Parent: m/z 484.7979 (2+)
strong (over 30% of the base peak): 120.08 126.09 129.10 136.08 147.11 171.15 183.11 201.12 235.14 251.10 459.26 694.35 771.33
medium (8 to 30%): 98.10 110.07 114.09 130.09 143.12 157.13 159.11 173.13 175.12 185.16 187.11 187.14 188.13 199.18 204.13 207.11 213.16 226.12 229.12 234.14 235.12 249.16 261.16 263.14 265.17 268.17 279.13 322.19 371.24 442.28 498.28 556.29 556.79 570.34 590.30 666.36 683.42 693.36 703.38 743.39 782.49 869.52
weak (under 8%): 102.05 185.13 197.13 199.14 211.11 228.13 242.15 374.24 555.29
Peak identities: a2 = 159.11 | y1 = 175.12 | b2 = 187.11 | b3-H2O = 268.17 | y3 = 371.24 | y4 = 442.28 | y5 = 570.34 | y6 = 683.42 | y7 = 782.49 | y8 = 869.52
Assignment: VSVLQAPVR 90%
Mods: none | Molecular formula: C43H77N13O12 | Calculated mass: 967.5815 Da | Intensity explained: 14% | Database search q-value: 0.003 | Precursor neutral mass: 967.581 Da

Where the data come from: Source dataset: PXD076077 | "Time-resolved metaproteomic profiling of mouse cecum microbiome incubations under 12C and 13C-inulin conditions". Cecal microbial cells incubated anaerobically at 37 °C in 10-fold diluted Gifu medium with 4 g/l inulin or U-13C-inulin; proteins trypsin-digested; label-free DDA LC-MS/MS on Orbitrap Fusion. The proteins were cleaved with trypsin. Measured on Orbitrap Fusion (HCD).